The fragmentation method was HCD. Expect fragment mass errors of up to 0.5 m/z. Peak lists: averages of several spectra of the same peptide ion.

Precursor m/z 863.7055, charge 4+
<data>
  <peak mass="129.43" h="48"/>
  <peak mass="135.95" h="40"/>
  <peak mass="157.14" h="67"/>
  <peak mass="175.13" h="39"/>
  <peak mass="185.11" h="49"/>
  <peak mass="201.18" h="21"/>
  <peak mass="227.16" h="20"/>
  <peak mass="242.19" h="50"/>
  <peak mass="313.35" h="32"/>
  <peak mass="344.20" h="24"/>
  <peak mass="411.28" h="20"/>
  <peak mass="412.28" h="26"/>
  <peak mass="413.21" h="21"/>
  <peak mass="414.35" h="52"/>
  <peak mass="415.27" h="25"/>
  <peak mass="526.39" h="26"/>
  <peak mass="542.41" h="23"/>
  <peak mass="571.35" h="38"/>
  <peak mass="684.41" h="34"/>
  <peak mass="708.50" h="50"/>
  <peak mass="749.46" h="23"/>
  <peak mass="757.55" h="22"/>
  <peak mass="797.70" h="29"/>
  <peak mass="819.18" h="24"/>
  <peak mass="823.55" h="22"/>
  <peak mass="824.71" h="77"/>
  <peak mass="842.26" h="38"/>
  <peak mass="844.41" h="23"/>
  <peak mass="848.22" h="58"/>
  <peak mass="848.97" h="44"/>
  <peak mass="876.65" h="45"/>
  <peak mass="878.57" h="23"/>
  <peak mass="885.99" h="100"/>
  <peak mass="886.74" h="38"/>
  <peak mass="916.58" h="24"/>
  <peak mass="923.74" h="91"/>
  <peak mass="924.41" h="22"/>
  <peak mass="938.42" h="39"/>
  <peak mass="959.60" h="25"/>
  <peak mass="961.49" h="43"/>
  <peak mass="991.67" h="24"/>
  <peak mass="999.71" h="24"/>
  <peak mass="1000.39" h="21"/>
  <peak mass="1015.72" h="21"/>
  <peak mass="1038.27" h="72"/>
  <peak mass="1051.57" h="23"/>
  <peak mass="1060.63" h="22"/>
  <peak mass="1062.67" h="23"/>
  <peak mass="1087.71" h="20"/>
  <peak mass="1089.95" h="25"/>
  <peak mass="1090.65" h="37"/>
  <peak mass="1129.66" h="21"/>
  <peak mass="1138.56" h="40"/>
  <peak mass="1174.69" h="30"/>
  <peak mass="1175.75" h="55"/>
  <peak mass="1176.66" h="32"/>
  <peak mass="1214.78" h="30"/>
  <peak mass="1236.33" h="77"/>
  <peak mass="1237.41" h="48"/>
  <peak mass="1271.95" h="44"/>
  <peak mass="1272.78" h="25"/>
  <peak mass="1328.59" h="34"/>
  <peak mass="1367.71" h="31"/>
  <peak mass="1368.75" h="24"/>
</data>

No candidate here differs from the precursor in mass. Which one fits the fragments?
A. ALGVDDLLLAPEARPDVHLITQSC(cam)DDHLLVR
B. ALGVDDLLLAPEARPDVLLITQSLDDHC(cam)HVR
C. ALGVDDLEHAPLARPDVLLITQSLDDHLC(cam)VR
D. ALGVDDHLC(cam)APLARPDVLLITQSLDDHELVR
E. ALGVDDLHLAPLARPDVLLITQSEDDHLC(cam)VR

B fits best. Matched b and y ions per candidate: 22 for A, 30 for B, 13 for C, 16 for D and 13 for E.

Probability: 0.99
Peak annotations: y1 +R (175.13); y3 +HV (411.28); y5 +HC(cam) (708.50); y6 +D (823.55); y6++ (412.28); y7 +D (938.42); y8 +L (1051.57); y8++ (526.39); y9 +S (1138.56); y11 +TQ (1367.71); y13++ +LI (797.70); y18++ (1087.71); y19+++ +A (749.46); y21++ +PE (1236.33); y22++ +A (1271.95); y22+++ (848.22); y23++ +L (1328.59); y23+++ (885.99); y24+++ +L (923.74); y26+++ +DL (999.71); y27+++ +D (1038.27); y29+++ +GV (1089.95); b2 +AL (185.11); b3 +G (242.19); b7 (684.41); b11-H2O (1060.63); b15-H2O++ (757.55); a2 or y1-H2O (157.14); y4 or b6 (571.35); y11 isotope (1368.75)